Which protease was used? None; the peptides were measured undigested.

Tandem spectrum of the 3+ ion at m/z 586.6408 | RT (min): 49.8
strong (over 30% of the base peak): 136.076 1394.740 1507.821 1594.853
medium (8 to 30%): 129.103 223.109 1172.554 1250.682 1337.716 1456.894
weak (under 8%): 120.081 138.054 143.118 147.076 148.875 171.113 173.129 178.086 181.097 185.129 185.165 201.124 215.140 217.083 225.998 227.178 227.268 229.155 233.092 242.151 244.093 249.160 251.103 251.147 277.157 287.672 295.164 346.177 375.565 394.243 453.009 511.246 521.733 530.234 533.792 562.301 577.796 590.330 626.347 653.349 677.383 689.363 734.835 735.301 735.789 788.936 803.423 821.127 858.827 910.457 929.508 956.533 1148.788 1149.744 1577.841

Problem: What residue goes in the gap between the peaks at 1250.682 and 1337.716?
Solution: A gap of 87.034 fits serine (S), residue mass 87.032.

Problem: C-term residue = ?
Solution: Tyrosine, i.e. Y.

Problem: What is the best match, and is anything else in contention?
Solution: YSLGSALRPSTSRSLY (confidence 99%)

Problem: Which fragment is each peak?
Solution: 136.076 is imm. Y | 143.118 is internal LG-CO | 171.113 is internal LG | 173.129 is internal SL-CO | 185.129 is internal AL | 201.124 is internal SL | 223.109 is a2 | 233.092 is b2-H2O | 251.103 is b2 | 277.157 is y2-H2O | 295.164 is y2 | 346.177 is b3-H2O | 533.792 is y9++ | 590.330 is y10++ | 689.363 is y13-NH3++ | 788.936 is b15++ | 910.457 is y8 | 1250.682 is y11 | 1337.716 is y12 | 1394.740 is y13 | 1507.821 is y14 | 1577.841 is y15-NH3 | 1594.853 is y15